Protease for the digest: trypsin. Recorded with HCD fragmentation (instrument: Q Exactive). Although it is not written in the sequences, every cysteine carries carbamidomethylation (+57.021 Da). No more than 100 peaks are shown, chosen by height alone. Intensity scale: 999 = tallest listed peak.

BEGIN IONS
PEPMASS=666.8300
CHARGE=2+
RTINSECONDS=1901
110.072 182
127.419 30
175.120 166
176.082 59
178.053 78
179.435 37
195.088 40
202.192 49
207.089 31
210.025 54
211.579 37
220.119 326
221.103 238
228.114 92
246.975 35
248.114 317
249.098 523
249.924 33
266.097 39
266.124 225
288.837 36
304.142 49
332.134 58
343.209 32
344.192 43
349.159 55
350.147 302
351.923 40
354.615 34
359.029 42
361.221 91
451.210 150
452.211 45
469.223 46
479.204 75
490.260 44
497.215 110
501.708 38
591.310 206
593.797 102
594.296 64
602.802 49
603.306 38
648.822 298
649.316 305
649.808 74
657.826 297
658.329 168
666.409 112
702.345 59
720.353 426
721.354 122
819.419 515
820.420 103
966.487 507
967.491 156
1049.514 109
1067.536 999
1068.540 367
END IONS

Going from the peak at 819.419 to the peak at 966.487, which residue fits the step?
Here the gap is 147.068, a match for phenylalanine (F) with its residue mass of 147.068.

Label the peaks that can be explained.
y1	175.120
y3	361.221
y4	490.260
y5	591.310
y6	720.353
y7	819.419
y8	966.487
y9	1067.536
y10²⁺	602.802
b2	266.124
y3-H2O	343.209
y3-NH3	344.192
y6-H2O	702.345
y9-H2O	1049.514
y10-H2O²⁺	593.797
b2-H2O	248.114
b2-NH3	249.098
b3-H2O	349.159
b3-NH3	350.147
b4-NH3	497.215
p-H2O²⁺	657.826
imm(H)	110.072
y10-H2O²⁺ M+1	594.296
y10²⁺ M+1	603.306
p-H2O²⁺ M+1	658.329
y6 M+1	721.354
y7 M+1	820.420
y8 M+1	967.491
y9 M+1	1068.540

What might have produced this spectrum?
QHTFVETESVR - firm

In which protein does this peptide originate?
Coatomer subunit delta (ARCN1, P48444), residues 45 to 55.

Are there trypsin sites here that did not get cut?
None.

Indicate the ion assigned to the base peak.
The peak at m/z 1067.536 belongs to y9, i.e. the last 9 residues (TFVETESVR), charge 1+.